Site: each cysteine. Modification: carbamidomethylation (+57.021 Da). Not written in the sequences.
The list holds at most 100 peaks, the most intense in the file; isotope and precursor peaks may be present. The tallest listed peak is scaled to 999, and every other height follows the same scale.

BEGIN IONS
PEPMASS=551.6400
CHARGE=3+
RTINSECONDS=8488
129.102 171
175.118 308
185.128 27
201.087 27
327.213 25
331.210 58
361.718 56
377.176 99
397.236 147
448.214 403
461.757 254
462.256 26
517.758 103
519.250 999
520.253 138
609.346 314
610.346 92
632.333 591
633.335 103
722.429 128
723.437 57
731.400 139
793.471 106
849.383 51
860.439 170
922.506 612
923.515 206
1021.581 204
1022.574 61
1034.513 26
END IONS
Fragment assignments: 175.12 is y1, 377.18 is y3, 448.21 is y4, 519.25 is y5, 632.33 is y6, 731.40 is y7, 860.44 is y8, 327.21 is b3, 609.35 is b6, 722.43 is b7, 361.72 is b7++, 793.47 is b8, 397.24 is b8++, 922.51 is b9, 461.76 is b9++, 1021.58 is b10, 185.13 is internal IA, 201.09 is internal AE, 462.26 is b9++ M+1, 520.25 is y5 M+1, 610.35 is b6 M+1, 633.34 is y6 M+1, 723.44 is b7 M+1, 923.52 is b9 M+1
Matches:
1. AVRPGQIAEVLAASDR 99%
Mods: none; Monoisotopic mass: 1651.9006 Da; Explained intensity: 92%; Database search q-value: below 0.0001; Source protein: Formimidoylglutamate deiminase (hutF, Q88CZ3); Residues: 211-226; Neutral mass: 1651.898 Da; Stretches of unproven order: A1-R3, P4-Q6, S14-D15

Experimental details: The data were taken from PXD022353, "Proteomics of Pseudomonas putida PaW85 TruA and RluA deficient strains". The biological source of the sample is Pseudomonas putida KT2440. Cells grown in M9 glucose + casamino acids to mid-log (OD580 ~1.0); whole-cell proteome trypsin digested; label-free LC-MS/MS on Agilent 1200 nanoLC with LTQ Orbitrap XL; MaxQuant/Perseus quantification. The sample: strain: PaW85 (KT2440 isogenic); material: whole cells; genotype: rluA deletion; medium: M9 glucose + casamino acids; time: mid-log phase. The protein sample was treated with trypsin for digestion. The measurements were made on LTQ Orbitrap XL.